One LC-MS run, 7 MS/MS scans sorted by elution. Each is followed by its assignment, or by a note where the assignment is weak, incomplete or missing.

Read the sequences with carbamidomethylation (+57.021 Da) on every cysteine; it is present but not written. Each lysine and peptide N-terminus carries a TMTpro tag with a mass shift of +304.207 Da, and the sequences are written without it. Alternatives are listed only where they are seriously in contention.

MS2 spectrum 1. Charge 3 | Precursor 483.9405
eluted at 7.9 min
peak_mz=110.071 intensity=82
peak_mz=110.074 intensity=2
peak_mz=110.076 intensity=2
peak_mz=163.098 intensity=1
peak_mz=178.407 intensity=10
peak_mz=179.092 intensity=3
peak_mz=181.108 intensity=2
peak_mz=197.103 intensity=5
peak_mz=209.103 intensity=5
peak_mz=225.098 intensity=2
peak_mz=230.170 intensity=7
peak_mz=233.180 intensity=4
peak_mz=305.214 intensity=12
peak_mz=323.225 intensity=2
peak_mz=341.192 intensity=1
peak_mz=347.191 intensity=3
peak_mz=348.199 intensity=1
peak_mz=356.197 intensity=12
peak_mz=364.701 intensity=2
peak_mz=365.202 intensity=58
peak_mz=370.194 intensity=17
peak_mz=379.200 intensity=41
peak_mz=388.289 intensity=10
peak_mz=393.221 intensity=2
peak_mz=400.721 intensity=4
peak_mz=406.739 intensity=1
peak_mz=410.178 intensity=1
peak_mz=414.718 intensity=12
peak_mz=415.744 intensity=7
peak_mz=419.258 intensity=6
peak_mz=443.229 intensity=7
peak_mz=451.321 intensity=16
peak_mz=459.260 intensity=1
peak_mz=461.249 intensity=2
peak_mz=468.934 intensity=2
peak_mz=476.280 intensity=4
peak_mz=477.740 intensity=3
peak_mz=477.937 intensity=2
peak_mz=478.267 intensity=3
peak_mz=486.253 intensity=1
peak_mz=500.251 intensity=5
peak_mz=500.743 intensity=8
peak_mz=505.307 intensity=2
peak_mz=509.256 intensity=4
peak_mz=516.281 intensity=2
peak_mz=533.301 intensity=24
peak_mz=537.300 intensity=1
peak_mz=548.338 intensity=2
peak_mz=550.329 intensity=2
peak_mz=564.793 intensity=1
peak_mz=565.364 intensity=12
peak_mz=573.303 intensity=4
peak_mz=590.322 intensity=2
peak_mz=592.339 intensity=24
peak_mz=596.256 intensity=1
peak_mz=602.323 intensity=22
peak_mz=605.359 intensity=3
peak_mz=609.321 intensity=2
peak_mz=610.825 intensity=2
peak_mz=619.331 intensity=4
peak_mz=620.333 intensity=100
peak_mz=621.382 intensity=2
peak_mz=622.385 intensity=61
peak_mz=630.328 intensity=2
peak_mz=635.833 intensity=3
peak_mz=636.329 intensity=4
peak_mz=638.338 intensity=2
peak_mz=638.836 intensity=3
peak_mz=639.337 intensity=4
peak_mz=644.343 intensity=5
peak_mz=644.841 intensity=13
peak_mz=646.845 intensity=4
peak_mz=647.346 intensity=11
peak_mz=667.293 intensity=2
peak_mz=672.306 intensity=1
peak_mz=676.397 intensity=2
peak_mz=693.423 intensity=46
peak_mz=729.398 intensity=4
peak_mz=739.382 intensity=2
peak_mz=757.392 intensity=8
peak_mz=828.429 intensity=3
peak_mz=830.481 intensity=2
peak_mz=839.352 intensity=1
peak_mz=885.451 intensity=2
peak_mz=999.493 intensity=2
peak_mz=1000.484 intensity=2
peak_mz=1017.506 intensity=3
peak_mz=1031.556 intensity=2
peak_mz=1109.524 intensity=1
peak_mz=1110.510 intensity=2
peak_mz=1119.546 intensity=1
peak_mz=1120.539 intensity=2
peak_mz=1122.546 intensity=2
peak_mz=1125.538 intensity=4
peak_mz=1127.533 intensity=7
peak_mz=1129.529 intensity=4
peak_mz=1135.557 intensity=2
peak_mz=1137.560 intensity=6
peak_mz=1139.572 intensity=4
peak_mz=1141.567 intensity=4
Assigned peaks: 451.321 = y(1), 565.364 = y(2), 622.385 = y(3), 693.423 = y(4), 830.481 = y(5), 415.744 = y(5)^2, 459.260 = y(6)^2, 1031.556 = y(8), 516.281 = y(8)^2, 419.258 = b(1), 476.280 = b(2), 533.301 = b(3), 620.333 = b(4), 757.392 = b(5), 379.200 = b(5)^2, 828.429 = b(6), 414.718 = b(6)^2, 885.451 = b(7), 443.229 = b(7)^2, 999.493 = b(8), 500.251 = b(8)^2, 548.338 = y(2)-NH3, 605.359 = y(3)-NH3, 676.397 = y(4)-NH3, 602.323 = b(4)-H2O, 739.382 = b(5)-H2O, 370.194 = b(5)-H2O^2, 505.307 = a(3), 592.339 = a(4), 729.398 = a(5), 477.937 = prec-H2O^3, 478.267 = prec-NH3^3, 181.108 = int HA-CO, 197.103 = int SH-CO, 209.103 = int HA, 225.098 = int SH, 110.071 = Imm-H, 305.214 = cleaved tag
Match: NGGSHAGNK (99%)

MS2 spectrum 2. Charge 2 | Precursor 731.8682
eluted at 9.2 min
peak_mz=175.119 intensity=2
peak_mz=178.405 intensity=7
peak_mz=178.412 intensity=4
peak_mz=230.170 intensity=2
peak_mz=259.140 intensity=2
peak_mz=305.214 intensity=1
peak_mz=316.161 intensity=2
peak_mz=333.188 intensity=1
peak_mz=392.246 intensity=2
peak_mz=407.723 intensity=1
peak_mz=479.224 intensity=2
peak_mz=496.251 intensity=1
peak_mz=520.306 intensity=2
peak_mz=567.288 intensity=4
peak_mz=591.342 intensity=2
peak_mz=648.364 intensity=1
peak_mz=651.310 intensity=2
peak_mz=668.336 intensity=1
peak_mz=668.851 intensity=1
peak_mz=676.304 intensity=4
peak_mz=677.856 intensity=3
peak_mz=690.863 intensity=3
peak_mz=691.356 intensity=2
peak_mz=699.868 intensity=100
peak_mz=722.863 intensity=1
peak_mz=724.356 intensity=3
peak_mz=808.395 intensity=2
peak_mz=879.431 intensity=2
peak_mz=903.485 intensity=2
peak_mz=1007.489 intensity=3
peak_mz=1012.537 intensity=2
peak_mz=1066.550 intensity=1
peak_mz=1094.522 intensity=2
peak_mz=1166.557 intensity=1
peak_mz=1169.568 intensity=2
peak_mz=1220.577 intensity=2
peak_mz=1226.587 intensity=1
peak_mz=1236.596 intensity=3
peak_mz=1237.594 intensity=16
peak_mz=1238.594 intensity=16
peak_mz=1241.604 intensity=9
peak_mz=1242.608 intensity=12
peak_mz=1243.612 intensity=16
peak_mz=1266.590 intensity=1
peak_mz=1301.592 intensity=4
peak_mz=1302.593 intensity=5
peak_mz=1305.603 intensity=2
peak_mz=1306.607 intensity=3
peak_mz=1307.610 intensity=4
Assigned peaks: 175.119 = y(1), 333.188 = y(3), 496.251 = y(4), 567.288 = y(5), 668.336 = y(6), 392.246 = b(1), 520.306 = b(2), 591.342 = b(3), 648.364 = b(4), 259.140 = y(2)-NH3, 316.161 = y(3)-NH3, 479.224 = y(4)-NH3, 651.310 = y(6)-NH3, 808.395 = y(8)-CH4SO, 879.431 = y(9)-CH4SO, 1007.489 = y(10)-CH4SO, 903.485 = b(7)-CH4SO, 1066.550 = b(8)-CH4SO, 1169.568 = b(9)-H2O, 699.868 = prec-CH4SO^2, 722.863 = prec-H2O^2, 305.214 = cleaved tag
Match: SQAGM[Oxidation]TAYGTR (90%)

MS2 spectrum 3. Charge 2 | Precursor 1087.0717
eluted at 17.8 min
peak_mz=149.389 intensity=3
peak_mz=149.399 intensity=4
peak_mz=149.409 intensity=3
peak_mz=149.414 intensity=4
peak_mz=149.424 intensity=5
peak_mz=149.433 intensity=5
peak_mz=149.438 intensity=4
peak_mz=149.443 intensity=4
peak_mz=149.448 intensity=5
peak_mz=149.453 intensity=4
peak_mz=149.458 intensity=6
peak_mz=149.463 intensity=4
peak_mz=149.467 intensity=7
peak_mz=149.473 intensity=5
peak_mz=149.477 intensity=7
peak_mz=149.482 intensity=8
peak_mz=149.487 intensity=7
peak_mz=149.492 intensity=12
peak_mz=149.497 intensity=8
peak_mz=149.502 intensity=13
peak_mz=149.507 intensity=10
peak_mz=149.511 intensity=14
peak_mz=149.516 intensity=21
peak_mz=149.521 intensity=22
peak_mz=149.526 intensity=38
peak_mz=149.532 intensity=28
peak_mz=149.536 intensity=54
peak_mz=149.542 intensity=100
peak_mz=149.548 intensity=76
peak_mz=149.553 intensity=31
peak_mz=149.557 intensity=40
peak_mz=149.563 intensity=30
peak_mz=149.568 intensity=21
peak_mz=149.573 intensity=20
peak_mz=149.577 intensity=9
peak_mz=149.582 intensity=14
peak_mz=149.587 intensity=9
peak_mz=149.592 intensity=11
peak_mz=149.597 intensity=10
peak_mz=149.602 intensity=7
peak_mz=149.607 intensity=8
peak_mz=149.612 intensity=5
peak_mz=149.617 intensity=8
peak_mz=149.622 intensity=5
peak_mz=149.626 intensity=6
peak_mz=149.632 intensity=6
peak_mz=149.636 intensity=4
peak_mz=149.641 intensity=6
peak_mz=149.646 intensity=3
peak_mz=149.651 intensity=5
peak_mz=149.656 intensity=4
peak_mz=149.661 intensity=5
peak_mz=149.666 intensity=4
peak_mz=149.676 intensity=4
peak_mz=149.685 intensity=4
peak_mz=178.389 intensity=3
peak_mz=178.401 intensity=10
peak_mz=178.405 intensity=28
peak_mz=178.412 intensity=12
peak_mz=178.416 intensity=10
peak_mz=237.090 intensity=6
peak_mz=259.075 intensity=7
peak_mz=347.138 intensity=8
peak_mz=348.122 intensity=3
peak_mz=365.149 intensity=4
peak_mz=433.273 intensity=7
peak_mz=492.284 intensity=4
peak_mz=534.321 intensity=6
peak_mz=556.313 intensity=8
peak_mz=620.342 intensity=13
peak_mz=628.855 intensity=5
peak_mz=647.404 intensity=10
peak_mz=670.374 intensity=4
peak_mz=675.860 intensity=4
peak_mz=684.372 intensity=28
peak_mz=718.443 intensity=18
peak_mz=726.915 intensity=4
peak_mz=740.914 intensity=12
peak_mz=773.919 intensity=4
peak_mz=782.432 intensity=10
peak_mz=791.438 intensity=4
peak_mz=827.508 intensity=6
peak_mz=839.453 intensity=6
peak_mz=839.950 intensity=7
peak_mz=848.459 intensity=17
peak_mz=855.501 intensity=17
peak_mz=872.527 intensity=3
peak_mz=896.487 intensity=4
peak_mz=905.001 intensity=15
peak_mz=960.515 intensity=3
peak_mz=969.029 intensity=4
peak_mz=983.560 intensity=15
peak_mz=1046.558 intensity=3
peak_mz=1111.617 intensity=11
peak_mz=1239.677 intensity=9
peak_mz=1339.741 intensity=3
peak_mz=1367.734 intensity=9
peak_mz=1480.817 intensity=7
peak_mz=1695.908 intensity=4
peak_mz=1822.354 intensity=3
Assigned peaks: 237.090 = y(2), 365.149 = y(3), 433.273 = b(1), 534.321 = b(2), 647.404 = b(3), 718.443 = b(4), 855.501 = b(5), 983.560 = b(6), 1111.617 = b(7), 1239.677 = b(8), 620.342 = b(8)^2, 1367.734 = b(9), 684.372 = b(9)^2, 1480.817 = b(10), 740.914 = b(10)^2, 791.438 = b(11)^2, 1695.908 = b(12), 848.459 = b(12)^2, 905.001 = b(13)^2, 969.029 = b(14)^2, 347.138 = y(3)-H2O, 348.122 = y(3)-NH3, 675.860 = b(9)-NH3^2, 782.432 = b(11)-H2O^2, 839.453 = b(12)-H2O^2, 839.950 = b(12)-NH3^2, 896.487 = b(13)-NH3^2, 960.515 = b(14)-NH3^2, 827.508 = a(5), 1339.741 = a(9)
Match: QTIAHQQQQLTNLQM[Oxidation]A (99%)

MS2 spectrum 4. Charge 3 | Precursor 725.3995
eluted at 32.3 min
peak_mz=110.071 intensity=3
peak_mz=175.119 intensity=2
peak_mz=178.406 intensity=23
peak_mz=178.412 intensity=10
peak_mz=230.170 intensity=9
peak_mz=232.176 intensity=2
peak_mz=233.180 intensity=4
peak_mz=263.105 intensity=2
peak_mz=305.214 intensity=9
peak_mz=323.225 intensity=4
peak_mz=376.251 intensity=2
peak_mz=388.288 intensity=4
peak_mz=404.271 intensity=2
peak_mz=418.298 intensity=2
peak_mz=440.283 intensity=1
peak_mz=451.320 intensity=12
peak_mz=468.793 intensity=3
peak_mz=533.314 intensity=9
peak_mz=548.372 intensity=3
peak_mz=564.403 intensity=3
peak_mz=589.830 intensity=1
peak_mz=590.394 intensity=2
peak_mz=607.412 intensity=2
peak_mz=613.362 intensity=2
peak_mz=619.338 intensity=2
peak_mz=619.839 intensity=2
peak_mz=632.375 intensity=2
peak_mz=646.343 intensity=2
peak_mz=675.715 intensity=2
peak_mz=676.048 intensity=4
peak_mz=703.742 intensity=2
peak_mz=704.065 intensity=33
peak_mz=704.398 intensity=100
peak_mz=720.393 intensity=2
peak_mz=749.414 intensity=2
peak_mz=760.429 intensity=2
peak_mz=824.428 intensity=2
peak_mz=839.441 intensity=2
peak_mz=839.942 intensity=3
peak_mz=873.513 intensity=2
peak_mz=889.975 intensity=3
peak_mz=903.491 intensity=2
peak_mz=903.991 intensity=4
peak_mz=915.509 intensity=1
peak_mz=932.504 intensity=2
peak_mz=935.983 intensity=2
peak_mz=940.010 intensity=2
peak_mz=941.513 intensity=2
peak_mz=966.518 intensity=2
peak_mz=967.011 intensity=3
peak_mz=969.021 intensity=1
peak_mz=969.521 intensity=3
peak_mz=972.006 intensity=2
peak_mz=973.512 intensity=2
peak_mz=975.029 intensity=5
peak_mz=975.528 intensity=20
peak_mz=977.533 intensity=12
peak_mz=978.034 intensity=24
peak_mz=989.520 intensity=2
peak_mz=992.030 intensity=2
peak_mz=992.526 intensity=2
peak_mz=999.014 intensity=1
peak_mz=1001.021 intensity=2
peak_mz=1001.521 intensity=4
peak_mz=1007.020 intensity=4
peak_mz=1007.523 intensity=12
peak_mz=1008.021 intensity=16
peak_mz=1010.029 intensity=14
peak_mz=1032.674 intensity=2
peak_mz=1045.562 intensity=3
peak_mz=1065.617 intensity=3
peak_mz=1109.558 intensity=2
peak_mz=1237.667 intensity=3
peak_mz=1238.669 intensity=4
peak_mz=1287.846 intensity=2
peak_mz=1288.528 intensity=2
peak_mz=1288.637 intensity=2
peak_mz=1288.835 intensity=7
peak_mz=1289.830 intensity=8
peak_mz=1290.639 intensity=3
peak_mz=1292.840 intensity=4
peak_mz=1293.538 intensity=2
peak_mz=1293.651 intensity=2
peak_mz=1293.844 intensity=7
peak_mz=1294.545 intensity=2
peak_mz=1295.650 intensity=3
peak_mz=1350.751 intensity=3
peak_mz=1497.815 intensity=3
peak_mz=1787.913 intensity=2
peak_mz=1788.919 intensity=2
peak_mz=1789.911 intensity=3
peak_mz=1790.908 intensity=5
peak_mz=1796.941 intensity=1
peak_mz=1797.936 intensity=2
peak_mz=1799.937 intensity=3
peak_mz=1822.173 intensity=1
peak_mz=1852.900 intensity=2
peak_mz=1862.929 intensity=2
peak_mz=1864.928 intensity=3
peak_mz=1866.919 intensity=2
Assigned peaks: 451.320 = y(1), 404.271 = y(4)^2, 468.793 = y(5)^2, 1065.617 = y(6), 533.314 = y(6)^2, 1237.667 = y(8), 619.338 = y(8)^2, 1350.751 = y(9), 1497.815 = y(10), 749.414 = y(10)^2, 824.428 = b(4), 1109.558 = b(7), 590.394 = y(2)-NH3, 613.362 = b(3)-CH4SO, 760.429 = b(4)-CH4SO, 873.513 = b(5)-CH4SO, 1045.562 = b(7)-CH4SO, 704.065 = prec-CH4SO^3, 305.214 = cleaved tag, 619.839 = y(8)^2 M+1, 1238.669 = y(8) M+1
Match: PM[Oxidation]QFLGDEETVRK (75%)

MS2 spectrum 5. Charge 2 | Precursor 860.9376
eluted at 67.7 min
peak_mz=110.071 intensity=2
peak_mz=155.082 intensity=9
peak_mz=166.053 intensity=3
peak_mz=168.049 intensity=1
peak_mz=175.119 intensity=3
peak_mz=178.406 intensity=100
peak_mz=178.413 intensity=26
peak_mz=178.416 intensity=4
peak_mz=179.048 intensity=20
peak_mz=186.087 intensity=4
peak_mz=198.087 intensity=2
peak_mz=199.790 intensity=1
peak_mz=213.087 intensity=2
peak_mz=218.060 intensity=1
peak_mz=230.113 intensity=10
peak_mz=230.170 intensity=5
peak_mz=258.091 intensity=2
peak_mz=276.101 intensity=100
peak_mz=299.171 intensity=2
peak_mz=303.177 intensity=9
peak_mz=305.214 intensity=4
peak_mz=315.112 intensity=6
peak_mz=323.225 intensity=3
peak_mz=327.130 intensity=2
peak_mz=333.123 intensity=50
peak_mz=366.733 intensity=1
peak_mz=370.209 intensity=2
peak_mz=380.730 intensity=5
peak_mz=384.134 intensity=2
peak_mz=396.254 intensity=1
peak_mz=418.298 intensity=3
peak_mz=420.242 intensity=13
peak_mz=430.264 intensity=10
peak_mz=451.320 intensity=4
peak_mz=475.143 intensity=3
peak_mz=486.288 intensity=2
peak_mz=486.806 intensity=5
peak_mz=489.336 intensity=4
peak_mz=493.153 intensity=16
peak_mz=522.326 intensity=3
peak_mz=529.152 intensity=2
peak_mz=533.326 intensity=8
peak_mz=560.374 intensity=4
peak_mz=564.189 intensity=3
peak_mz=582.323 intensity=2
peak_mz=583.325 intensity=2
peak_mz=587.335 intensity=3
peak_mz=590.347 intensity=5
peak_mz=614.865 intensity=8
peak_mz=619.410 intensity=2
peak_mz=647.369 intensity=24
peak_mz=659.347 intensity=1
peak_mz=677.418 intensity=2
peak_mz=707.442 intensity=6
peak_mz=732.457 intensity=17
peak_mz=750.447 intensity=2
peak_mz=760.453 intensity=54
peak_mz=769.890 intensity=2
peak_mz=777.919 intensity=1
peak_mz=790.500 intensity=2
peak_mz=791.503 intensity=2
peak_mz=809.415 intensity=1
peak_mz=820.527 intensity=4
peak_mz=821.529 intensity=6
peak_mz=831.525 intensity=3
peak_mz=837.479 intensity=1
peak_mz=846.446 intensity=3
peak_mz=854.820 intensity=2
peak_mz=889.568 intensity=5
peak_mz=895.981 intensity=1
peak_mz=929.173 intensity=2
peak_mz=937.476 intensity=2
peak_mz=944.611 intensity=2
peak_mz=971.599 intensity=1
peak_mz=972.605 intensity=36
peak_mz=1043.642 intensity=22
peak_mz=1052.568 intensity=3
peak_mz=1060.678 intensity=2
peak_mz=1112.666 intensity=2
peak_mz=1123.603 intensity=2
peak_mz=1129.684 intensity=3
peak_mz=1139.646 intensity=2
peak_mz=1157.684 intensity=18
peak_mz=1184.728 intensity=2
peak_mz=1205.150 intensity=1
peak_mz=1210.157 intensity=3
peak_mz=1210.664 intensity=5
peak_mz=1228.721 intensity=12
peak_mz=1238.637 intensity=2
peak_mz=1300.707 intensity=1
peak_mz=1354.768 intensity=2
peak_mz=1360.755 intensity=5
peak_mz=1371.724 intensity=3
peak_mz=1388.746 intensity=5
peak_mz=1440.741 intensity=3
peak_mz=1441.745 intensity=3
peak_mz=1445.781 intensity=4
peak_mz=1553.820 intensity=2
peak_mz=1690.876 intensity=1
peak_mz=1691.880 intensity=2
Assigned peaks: 179.048 = y(1), 276.101 = y(2), 333.123 = y(3), 493.153 = y(4), 564.189 = y(5), 420.242 = b(1), 533.326 = b(2), 590.347 = b(3), 647.369 = b(4), 760.453 = b(5), 972.605 = b(7), 1043.642 = b(8), 1157.684 = b(9), 1228.721 = b(10), 1388.746 = b(11), 1445.781 = b(12), 258.091 = y(2)-H2O, 315.112 = y(3)-H2O, 475.143 = y(4)-H2O, 1371.724 = b(11)-NH3, 732.457 = a(5), 944.611 = a(7), 1129.684 = a(9), 1360.755 = a(11), 155.082 = int GP, 186.087 = int AN, 218.060 = int CG, 299.171 = int LAN, 370.209 = int LANA, 305.214 = cleaved tag
Match: DLGGIVLANACGPC (99%)

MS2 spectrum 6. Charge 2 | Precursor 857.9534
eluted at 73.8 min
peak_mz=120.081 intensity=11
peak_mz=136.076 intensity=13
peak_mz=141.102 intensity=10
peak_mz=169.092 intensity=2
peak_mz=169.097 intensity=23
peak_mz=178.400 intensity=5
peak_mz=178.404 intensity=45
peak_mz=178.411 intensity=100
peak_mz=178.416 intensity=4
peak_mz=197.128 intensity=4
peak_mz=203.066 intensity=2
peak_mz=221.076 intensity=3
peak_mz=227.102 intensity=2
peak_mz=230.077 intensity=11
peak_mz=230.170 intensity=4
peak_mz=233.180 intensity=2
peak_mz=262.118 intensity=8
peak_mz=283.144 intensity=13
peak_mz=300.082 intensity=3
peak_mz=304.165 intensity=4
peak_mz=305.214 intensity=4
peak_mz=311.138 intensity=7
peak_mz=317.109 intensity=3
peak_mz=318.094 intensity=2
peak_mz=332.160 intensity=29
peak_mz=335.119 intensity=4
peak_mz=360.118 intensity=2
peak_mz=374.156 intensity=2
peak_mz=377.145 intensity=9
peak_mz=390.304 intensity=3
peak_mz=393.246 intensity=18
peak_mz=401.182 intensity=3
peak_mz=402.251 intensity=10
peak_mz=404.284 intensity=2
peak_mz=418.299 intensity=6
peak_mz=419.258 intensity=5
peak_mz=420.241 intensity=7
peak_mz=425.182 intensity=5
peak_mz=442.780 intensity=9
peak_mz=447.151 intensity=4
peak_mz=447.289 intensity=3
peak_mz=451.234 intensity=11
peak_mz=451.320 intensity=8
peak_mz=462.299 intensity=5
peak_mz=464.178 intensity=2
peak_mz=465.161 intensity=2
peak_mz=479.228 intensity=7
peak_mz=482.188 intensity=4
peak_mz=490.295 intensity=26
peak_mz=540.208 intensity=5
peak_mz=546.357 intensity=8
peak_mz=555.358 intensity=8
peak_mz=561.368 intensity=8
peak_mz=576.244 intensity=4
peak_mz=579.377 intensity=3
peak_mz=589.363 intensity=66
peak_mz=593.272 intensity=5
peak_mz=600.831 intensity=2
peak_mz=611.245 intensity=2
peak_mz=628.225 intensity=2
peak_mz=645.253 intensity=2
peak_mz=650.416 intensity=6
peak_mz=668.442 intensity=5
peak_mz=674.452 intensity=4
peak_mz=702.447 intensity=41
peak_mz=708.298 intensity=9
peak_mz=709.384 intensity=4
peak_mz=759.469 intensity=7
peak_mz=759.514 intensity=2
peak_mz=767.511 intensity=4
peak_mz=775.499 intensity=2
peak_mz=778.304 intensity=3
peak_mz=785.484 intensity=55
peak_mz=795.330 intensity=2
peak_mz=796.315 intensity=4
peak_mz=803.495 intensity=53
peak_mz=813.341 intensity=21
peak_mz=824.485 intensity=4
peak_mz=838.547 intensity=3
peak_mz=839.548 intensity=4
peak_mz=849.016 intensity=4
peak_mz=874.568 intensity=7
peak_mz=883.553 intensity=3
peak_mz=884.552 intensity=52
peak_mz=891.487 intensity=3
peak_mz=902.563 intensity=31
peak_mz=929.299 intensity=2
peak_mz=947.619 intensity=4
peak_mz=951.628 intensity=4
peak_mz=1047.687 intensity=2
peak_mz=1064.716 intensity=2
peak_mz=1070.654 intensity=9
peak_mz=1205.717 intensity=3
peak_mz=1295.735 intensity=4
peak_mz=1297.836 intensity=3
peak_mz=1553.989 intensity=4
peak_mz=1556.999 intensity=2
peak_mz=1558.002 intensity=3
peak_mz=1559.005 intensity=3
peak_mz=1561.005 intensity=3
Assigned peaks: 221.076 = y(2), 335.119 = y(3), 482.188 = y(4), 645.253 = y(5), 813.341 = y(7), 419.258 = b(1), 490.295 = b(2), 589.363 = b(3), 702.447 = b(4), 803.495 = b(5), 902.563 = b(6), 1070.654 = b(8), 203.066 = y(2)-H2O, 317.109 = y(3)-H2O, 318.094 = y(3)-NH3, 464.178 = y(4)-H2O, 465.161 = y(4)-NH3, 628.225 = y(5)-NH3, 795.330 = y(7)-H2O, 796.315 = y(7)-NH3, 785.484 = b(5)-H2O, 884.552 = b(6)-H2O, 462.299 = a(2), 561.368 = a(3), 674.452 = a(4), 775.499 = a(5), 874.568 = a(6), 141.102 = int PA-CO, 169.097 = int PA, 197.128 = int VP, 230.077 = int ND, 262.118 = int FN, 283.144 = int YF-CO, 311.138 = int YF, 332.160 = int PAY, 377.145 = int FND, 425.182 = int YFN, 479.228 = int PAYF, 540.208 = int YFND, 593.272 = int PAYFN, 708.298 = int PAYFND, 120.081 = Imm-F, 136.076 = Imm-Y, 305.214 = cleaved tag
Match: NAVITVPAYFNDS (99%)

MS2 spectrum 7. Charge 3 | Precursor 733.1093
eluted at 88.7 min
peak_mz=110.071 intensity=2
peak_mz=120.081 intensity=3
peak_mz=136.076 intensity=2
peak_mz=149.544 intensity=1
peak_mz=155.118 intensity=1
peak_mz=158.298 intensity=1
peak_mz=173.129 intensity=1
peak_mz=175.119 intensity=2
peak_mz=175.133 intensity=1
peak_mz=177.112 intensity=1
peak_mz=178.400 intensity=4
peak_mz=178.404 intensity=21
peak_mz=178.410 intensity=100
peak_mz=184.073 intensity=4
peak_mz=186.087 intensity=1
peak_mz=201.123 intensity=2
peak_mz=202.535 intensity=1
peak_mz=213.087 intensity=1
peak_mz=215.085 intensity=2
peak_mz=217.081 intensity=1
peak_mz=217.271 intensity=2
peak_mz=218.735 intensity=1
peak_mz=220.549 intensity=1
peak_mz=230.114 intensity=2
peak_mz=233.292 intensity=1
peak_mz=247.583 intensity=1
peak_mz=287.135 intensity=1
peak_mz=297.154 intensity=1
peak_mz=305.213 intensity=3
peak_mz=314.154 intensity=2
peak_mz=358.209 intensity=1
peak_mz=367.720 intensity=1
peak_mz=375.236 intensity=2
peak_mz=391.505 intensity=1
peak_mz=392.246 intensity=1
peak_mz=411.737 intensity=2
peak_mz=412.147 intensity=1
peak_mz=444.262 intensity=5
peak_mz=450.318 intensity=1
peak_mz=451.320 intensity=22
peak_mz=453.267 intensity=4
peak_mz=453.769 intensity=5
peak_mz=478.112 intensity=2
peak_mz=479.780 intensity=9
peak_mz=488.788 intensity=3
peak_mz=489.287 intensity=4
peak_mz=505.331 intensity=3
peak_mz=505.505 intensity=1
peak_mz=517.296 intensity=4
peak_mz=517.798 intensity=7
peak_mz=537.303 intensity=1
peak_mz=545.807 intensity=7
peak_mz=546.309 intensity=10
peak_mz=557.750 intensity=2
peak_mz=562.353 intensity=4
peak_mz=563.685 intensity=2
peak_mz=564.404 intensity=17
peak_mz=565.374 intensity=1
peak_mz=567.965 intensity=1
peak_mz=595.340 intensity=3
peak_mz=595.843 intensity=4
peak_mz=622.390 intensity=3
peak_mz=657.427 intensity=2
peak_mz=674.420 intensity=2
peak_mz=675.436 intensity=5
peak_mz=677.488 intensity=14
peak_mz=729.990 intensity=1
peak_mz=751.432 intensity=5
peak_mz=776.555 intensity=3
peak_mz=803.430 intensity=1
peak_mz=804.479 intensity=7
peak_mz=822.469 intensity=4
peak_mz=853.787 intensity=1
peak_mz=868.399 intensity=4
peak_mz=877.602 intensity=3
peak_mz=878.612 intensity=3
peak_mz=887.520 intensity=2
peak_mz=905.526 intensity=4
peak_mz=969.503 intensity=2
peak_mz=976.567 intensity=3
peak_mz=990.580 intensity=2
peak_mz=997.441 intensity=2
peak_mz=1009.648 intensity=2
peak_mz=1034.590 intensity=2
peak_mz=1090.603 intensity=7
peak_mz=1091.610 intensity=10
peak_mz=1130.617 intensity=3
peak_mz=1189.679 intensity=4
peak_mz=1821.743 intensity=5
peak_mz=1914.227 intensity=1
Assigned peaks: 451.320 = y(1), 564.404 = y(2), 677.488 = y(3), 776.555 = y(4), 877.602 = y(5), 392.246 = b(1), 505.331 = b(2), 562.353 = b(3), 675.436 = b(4), 804.479 = b(5), 905.526 = b(6), 976.567 = b(7), 1090.603 = b(9), 1189.679 = b(10), 657.427 = b(4)-H2O, 887.520 = b(6)-H2O, 186.087 = int AGG, 230.114 = int TAG, 287.135 = int TAGG, 305.213 = cleaved tag, 878.612 = y(5) M+1, 1091.610 = b(9) M+1
Match: SLGIETAGGVMTVLIK (99%)

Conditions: In terms of species, the sample is from Homo sapiens. The sample: strain: HCT116; material: cell lysate; extract: soluble fraction after 48-58 °C heat gradient; multiplexed treatments: water control, O-acetyl-ADP-ribose, ADP-ribose, nicotinamide, NAD, AMP (1 mM each). Protease used: trypsin. How were the spectra acquired? On Orbitrap Fusion Lumos, using HCD.